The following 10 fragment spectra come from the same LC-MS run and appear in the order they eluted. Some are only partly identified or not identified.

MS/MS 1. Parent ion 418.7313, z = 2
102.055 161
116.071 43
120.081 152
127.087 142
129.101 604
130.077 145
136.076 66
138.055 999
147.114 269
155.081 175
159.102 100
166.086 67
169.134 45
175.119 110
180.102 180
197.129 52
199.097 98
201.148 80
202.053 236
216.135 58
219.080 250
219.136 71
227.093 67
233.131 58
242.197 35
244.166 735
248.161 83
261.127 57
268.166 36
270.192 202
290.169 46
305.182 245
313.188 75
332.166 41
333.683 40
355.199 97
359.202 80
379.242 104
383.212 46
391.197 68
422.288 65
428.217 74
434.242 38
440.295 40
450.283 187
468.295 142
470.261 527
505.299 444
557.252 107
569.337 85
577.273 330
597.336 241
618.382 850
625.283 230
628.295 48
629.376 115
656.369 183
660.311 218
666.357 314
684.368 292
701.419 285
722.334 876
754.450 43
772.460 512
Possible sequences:
1. M(+15.99)ALKETK (0.30)
2. AM(+15.99)EKTIK (0.30)
Precursor neutral mass: 835.448 Da
What each peak is (top candidate): 147.114 -> y1; 248.161 -> y2; 505.299 -> y4; 618.382 -> y5; 219.080 -> b2; 332.166 -> b3; 129.101 -> y1-H2O; 155.081 -> b2-CH4SO; 268.166 -> b3-CH4SO; 102.055 -> imm(E)

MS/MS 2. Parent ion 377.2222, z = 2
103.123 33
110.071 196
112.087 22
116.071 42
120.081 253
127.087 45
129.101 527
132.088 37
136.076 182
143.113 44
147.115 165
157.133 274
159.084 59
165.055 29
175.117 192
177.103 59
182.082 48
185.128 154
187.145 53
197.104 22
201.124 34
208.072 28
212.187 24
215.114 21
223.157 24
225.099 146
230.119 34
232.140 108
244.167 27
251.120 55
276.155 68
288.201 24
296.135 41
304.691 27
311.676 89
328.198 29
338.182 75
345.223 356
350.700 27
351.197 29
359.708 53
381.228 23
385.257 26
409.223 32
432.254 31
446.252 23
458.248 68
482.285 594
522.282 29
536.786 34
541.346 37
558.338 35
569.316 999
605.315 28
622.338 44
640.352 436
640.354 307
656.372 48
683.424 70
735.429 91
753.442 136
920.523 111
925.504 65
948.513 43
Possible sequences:
1. ALHSLGR (0.60)
Precursor neutral mass: 752.430 Da
What each peak is: 175.117 -> y1; 232.140 -> y2; 345.223 -> y3; 432.254 -> y4; 569.316 -> y5; 185.128 -> b2; 409.223 -> b4; 215.114 -> y2-NH3; 328.198 -> y3-NH3; 276.155 -> y5-H2O^2+; 157.133 -> a2; 338.182 -> LHS internal; 110.071 -> imm(H); 112.087 -> imm(R-NH3)

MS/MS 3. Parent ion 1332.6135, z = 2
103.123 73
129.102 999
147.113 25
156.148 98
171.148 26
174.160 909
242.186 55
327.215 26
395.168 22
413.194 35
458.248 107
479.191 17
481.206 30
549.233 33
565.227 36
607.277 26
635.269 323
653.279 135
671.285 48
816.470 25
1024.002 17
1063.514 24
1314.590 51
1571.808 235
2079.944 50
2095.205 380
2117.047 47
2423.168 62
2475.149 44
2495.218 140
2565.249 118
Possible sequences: none found
Precursor neutral mass: 2663.212 Da

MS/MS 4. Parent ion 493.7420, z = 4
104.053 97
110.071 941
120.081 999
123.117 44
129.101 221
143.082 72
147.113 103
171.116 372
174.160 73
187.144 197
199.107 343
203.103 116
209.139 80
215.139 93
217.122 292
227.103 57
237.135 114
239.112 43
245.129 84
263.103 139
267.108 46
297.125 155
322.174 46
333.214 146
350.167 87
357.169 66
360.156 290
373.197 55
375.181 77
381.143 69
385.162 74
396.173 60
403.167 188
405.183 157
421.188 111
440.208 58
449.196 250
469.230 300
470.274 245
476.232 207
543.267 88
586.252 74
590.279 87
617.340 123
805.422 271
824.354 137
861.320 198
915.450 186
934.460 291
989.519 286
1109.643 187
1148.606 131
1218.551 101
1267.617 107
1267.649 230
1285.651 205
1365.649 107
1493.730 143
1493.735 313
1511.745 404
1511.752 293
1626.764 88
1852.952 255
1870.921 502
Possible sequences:
1. TPFDPEHTIESTFHVSK (0.99)
Share of listed intensity explained: 62%; Backbone bonds with an ion: 12 of 16; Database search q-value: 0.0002; Precursor neutral mass: 1970.939 Da; Order taken from the database: P5-E6, T8-I9, S11-T12, V15-S16
What each peak is: 147.113 -> y1; 333.214 -> y3; 470.274 -> y4; 617.340 -> y5; 805.422 -> y7; 934.460 -> y8; 1148.606 -> y10; 1285.651 -> y11; 1511.752 -> y13; 1626.764 -> y14; 1870.921 -> y16; 199.107 -> b2; 824.354 -> b7; 129.101 -> y1-H2O; 217.122 -> y2-NH3; 1267.649 -> y11-H2O; 1493.735 -> y13-H2O; 171.116 -> a2; 187.144 -> TI-CO internal; 209.139 -> HV-CO internal; 215.139 -> TI internal; 227.103 -> PE internal; 237.135 -> HV internal; 239.112 -> HT internal; 245.129 -> PF internal; 263.103 -> FD internal; 267.108 -> EH internal; 360.156 -> PFD internal; 586.252 -> PFDPE internal; 110.071 -> imm(H); 120.081 -> imm(F)

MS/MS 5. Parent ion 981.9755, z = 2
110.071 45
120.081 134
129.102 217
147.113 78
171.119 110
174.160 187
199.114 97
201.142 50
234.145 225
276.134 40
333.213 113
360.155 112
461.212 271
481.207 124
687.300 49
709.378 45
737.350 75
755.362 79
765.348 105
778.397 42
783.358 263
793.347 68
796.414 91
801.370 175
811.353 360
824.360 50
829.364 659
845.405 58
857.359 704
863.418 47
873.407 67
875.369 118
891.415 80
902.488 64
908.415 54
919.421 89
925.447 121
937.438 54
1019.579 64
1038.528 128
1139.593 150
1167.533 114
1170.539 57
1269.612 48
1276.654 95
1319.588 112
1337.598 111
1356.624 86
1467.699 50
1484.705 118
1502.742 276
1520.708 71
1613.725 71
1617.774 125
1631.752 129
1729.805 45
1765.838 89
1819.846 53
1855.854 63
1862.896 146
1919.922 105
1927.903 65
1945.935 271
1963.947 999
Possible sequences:
1. TPFDPEHTIESTFQVSK (0.99)
Share of listed intensity explained: 26%; Backbone bonds with an ion: 10 of 16; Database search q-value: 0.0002; Precursor neutral mass: 1961.936 Da; Order taken from the database: T1-F3, P5-E6, T8-I9, T12-Q14
What each peak is: 147.113 -> y1; 234.145 -> y2; 333.213 -> y3; 709.378 -> y6; 796.414 -> y7; 925.447 -> y8; 1139.593 -> y10; 1276.654 -> y11; 1502.742 -> y13; 1617.774 -> y14; 687.300 -> b6; 824.360 -> b7; 1167.533 -> b10; 1729.805 -> b15; 129.102 -> y1-H2O; 778.397 -> y7-H2O; 1337.598 -> b12-H2O; 1613.725 -> b14-NH3; 360.155 -> PFD internal; 110.071 -> imm(H); 120.081 -> imm(F)

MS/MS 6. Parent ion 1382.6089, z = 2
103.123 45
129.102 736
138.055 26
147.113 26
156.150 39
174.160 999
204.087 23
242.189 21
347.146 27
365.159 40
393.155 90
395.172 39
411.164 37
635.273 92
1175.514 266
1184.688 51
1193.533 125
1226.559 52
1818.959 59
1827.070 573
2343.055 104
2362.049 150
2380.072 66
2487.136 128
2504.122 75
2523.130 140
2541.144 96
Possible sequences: no peptide assigned
Precursor neutral mass: 2763.203 Da

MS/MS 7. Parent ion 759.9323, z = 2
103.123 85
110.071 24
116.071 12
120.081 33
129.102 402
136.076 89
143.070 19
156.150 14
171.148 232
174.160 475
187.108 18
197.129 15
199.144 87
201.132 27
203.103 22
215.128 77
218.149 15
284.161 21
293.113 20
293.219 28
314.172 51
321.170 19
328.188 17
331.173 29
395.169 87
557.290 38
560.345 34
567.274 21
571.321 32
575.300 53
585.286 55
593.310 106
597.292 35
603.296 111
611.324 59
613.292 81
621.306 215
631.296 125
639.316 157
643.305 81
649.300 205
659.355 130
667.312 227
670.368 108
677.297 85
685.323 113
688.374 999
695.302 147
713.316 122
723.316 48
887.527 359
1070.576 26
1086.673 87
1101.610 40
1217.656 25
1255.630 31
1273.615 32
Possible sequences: unassigned
Precursor neutral mass: 1517.850 Da

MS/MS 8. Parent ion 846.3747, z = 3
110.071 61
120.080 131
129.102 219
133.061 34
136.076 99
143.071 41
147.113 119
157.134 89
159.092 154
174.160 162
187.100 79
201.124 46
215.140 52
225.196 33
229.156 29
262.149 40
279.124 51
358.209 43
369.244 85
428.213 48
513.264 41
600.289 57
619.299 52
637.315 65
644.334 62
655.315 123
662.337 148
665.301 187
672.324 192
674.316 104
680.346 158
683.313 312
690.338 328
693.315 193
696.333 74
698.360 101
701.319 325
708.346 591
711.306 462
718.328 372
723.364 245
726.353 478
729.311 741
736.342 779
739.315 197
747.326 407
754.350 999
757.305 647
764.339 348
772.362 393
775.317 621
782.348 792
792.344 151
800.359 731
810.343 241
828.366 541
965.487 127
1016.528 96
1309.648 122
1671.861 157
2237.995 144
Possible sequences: unidentified
Precursor neutral mass: 2536.102 Da

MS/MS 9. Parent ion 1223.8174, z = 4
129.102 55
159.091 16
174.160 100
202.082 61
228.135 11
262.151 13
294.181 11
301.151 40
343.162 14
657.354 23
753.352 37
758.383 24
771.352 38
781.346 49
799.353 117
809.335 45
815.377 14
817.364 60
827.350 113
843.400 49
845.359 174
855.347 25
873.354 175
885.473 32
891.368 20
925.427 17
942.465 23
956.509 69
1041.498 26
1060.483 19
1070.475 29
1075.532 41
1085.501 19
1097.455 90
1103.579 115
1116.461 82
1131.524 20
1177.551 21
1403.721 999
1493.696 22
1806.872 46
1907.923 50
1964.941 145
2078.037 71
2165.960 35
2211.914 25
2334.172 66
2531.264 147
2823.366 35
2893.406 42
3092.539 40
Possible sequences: no reliable match
Precursor neutral mass: 4891.240 Da

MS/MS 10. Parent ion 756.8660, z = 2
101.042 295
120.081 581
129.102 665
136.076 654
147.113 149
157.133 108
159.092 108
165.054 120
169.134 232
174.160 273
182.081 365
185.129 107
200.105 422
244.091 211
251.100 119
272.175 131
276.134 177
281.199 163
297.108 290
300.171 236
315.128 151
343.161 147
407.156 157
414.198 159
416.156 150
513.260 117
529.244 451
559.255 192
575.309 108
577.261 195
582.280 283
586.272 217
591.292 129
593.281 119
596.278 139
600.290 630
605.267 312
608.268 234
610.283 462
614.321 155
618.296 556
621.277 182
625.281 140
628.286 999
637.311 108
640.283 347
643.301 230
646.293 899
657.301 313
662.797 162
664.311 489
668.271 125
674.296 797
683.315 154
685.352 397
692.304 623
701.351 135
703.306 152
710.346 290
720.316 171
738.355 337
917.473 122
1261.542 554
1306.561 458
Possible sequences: unassigned
Precursor neutral mass: 1511.717 Da

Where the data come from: The digestion used trypsin.